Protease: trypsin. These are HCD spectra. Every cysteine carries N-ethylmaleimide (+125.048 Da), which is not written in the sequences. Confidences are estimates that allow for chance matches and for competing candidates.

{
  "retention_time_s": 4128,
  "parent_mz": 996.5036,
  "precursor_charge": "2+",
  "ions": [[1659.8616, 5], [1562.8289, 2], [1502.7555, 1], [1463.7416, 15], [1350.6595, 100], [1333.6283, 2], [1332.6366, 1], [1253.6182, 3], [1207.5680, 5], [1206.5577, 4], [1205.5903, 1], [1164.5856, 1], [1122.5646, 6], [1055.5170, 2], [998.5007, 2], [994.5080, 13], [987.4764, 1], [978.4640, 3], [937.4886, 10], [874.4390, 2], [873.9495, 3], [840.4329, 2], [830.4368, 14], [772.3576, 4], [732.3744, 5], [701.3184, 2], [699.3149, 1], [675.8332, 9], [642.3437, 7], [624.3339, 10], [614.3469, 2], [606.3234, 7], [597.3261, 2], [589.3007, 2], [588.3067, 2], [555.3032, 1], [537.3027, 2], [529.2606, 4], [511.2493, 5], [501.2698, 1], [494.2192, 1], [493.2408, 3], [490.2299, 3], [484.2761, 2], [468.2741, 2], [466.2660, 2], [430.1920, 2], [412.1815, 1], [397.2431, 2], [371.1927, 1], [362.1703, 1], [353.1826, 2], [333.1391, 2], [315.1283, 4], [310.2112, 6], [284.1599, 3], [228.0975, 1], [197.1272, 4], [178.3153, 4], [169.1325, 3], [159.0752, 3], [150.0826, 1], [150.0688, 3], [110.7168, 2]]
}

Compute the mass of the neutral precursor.
A neutral mass of 1990.993 Da follows from (m/z − 1.00728) × 2.

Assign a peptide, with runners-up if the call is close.
SASSPVLPMQGPPPRPTSW 99%

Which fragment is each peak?
159.08 is b2, 169.13 is int(PV-CO), 197.13 is int(PV), 228.10 is b3-H2O, 284.16 is int(SPV), 310.21 is int(PVL), 315.13 is b4-H2O, 333.14 is b4, 371.19 is int(SSPV), 397.24 is int(SPVL), 412.18 is b5-H2O, 430.19 is b5, 490.23 is y4, 511.25 is b6-H2O, 529.26 is b6, 614.35 is a7, 624.33 is b7-H2O, 642.34 is b7, 675.83 is y12++, 732.37 is y13++, 830.44 is y15++, 840.43 is y7, 873.95 is y16++, 937.49 is y8, 994.51 is y9, 998.50 is b10, 1055.52 is b11, 1122.56 is y10, 1332.64 is y12-H2O, 1333.63 is y12-NH3, 1350.66 is y12, 1463.74 is y13, 1659.86 is y15

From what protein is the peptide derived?
FGENESH: predicted gene_2.420 protein (FGENESH: predicted gene_2.420, A0A0K3CA39, Rhodotorula toruloides), residues 234 to 252 (other genes whose proteins hold it: 2).

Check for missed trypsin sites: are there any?
Missed cleavages: none.

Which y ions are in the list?
y4, y7, y8, y9, y10, y12, y13, y15 and y16.

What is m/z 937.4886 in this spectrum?
The peak at m/z 937.4886 is assigned to y8, which represents the last 8 residues (PPPRPTSW), charge 1+.